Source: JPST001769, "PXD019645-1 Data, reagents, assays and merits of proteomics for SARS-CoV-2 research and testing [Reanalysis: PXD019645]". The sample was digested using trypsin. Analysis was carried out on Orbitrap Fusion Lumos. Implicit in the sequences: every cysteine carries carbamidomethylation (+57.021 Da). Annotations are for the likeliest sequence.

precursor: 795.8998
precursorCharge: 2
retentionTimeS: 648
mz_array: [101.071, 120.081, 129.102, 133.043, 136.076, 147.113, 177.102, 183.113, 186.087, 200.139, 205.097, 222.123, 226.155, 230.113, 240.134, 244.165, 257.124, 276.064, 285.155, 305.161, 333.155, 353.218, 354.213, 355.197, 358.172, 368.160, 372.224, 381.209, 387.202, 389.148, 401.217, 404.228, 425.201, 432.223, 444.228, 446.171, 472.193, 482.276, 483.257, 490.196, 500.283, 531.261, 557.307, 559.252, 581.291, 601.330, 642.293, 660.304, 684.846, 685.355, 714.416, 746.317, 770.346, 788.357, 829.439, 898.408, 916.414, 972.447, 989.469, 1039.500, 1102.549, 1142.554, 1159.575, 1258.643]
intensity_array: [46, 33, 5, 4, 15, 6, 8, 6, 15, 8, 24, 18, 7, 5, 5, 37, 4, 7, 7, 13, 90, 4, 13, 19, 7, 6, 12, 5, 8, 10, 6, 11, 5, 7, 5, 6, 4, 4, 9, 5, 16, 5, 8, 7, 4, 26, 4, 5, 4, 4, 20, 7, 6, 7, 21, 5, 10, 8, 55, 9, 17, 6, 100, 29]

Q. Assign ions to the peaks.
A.
- 147.113: y1
- 244.165: y2
- 372.224: y3
- 500.283: y4
- 601.330: y5
- 714.416: y6
- 829.439: y7
- 989.469: y8
- 1102.549: y9
- 1159.575: y10
- 1258.643: y11
- 205.097: b2
- 333.155: b3
- 432.223: b4
- 129.102: y1-18
- 226.155: y2-18
- 354.213: y3-18
- 355.197: y3-17
- 483.257: y4-17
- 1142.554: y10-17
- 684.846: y12-18^2
- 177.102: a2
- 305.161: a3
- 404.228: a4
- 186.087: internal GQ
- 230.113: internal TQ
- 257.124: internal QQ
- 276.064: internal CD
- 285.155: internal GQV
- 358.172: internal TQQ
- 389.148: internal LCD
- 446.171: internal GLCD
- 490.196: internal CDLT
- 101.071: Imm-Q
- 120.081: Imm-F
- 133.043: Imm-C(cam)

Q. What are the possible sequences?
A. FGQVGLCDLTQQPK
How sure: 0.99
Alternative assignments: none

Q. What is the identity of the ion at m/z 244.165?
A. For m/z 244.165, the assignment is y2: the last 2 residues (PK), charge 1+.

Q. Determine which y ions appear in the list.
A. y1, y2, y3, y4, y5, y6, y7, y8, y9, y10 and y11.

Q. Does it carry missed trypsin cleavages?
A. Zero.